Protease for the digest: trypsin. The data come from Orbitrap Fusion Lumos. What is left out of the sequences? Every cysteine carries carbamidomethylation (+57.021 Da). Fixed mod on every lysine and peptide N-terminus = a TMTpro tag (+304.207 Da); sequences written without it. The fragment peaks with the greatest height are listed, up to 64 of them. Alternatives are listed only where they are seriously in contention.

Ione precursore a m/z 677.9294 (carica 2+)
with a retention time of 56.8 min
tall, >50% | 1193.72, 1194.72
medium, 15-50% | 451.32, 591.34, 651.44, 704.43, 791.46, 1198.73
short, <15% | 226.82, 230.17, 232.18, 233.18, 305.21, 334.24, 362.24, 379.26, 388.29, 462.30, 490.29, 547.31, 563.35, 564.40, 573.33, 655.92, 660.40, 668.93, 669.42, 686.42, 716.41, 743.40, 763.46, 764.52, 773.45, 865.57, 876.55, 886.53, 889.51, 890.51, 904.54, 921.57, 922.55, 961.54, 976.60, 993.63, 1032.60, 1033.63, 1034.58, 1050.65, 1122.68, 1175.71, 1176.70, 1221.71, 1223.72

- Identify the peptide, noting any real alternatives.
  GQTLSLK, 0.99

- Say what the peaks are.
  305.21 → cleaved tag
334.24 → a(1)+
362.24 → b(1)+
451.32 → y(1)+
462.30 → a(2)+
490.29 → b(2)+
563.35 → a(3)+
564.40 → y(2)+
573.33 → b(3)-H2O+
591.34 → b(3)+
651.44 → y(3)+
668.93 → prec-H2O++
669.42 → prec-NH3++
686.42 → b(4)-H2O+
704.43 → b(4)+
763.46 → a(5)+
764.52 → y(4)+
773.45 → b(5)-H2O+
791.46 → b(5)+
865.57 → y(5)+
876.55 → a(6)+
886.53 → b(6)-H2O+
904.54 → b(6)+
976.60 → y(6)-NH3+
993.63 → y(6)+